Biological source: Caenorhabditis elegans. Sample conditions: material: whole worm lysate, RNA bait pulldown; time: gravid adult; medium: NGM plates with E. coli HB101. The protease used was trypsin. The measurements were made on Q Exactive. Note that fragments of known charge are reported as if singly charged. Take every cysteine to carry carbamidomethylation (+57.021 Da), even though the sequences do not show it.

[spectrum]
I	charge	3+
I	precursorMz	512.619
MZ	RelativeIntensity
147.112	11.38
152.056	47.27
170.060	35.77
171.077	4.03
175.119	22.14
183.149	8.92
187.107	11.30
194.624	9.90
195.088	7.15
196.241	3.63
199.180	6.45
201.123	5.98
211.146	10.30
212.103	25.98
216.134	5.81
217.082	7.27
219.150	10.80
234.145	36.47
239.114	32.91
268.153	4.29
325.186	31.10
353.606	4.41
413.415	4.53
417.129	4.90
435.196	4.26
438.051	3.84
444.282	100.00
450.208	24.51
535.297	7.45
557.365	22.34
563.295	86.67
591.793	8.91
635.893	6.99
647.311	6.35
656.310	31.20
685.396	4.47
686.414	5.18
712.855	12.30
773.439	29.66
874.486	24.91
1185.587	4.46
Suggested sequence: THPNLVTSEIPISK
Posterior probability: 0.99
Mods: none; Calculated mass: 1534.8355 Da; Protein match: Poly(A) RNA polymerase mitochondrial-like central palm domain-containing protein (CELE_F43H9.3, Q20377); Location: 266-279; Taxon: Caenorhabditis elegans; Neutral mass: 1534.835 Da
What each peak is:
y1: 147.112
y2: 234.145
y4: 444.282
y5: 557.365
y6: 686.414
y7: 773.439
y8: 874.486
b2: 239.114
b4: 450.208
b5: 563.295
y2-H2O: 216.134
a5: 535.297
internal IP-CO: 183.149
internal VT: 201.123
internal IP: 211.146
internal PN: 212.103
internal SE: 217.082
internal PNL: 325.186